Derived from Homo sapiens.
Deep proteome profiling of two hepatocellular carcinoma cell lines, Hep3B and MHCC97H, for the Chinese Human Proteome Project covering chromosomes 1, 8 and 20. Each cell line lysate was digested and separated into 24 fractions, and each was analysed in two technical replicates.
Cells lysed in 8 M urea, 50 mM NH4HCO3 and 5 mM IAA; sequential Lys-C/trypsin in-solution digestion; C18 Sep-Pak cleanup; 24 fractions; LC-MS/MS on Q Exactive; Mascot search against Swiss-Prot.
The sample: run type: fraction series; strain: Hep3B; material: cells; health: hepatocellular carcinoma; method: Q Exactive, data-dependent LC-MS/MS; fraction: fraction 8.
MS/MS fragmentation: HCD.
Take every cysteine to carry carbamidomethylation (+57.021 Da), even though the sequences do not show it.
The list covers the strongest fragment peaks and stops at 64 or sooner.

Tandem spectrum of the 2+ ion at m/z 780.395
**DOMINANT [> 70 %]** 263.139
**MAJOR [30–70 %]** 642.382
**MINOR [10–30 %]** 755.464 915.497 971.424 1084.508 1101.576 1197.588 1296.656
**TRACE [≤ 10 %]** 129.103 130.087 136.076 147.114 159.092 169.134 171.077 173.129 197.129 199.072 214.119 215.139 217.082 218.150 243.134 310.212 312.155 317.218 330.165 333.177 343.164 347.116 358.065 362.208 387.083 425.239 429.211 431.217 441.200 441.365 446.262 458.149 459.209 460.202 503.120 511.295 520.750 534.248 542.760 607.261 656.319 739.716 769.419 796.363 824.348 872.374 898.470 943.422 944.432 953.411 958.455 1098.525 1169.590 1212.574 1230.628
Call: N(deam)TLEWCLPVIDAK, 99%
PTMs: deamidation on N1 | Theoretical neutral mass: 1558.7701 Da | Share of listed intensity explained: 39% | Cleavages seen: 10 of 12 | Source protein: Coatomer subunit delta (ARCN1, P48444) | Species: Homo sapiens | Observed mass: 1558.775 Da | Order not shown by the fragments: N1-T2, P8-V9
Interpreted peaks: y6 642.38 | y9 1101.58 | y8 915.50 | y7 755.46 | b3-18 312.16 | y3 333.18 | b4 459.21 | b2 217.08 | y10 1230.63 | y4 446.26 | y2 218.15 | internal PVID 425.24 | immonium W 159.09 | b3 330.17 | y1 147.11 | b4-18 441.20 | a4 431.22 | internal LPV 310.21 | y8-17 898.47 | y1-18 129.10 | internal WCL 460.20 | y1-17 130.09 | internal LEW 429.21 | b2-18 199.07